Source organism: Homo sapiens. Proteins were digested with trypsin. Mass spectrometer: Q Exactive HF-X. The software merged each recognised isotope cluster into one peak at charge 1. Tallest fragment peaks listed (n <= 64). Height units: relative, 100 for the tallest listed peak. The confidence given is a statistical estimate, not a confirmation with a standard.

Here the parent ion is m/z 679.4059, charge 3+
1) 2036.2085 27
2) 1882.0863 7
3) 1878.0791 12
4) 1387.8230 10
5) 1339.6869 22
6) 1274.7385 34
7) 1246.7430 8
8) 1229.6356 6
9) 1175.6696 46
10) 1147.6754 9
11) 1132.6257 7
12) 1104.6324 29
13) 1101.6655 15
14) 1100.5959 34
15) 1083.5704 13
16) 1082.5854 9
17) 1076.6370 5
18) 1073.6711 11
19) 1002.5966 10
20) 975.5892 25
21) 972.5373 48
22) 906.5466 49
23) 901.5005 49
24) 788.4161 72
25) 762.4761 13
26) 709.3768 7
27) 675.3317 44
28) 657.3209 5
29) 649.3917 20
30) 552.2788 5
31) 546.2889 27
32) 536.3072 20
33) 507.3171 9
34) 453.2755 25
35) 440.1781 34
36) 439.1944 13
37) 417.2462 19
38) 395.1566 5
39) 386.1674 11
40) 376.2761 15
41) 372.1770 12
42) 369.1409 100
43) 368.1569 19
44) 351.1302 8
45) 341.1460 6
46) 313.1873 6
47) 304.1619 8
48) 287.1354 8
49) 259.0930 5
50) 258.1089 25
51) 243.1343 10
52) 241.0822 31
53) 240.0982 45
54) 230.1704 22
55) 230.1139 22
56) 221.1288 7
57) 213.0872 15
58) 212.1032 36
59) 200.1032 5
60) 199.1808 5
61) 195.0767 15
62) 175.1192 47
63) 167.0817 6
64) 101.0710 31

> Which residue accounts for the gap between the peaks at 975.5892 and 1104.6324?
The gap is 129.0432, which matches glutamate (E), residue mass 129.0426.

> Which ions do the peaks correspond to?
376.2761: y1 | 536.3072: y2 | 649.3917: y3 | 762.4761: y4 | 975.5892: b5 | 1104.6324: b6 | 1175.6696: b7 | 1274.7385: b8 | 1387.8230: b9 | 1076.6370: a6 | 1147.6754: a7 | 1246.7430: a8 | 2036.2085: precursor | 230.1704: tag ion

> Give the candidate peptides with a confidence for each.
1. [TMT6plex]-VK[TMT6plex]SSDEAVILC[Carbamidomethyl]K[TMT6plex] [very high, 99%]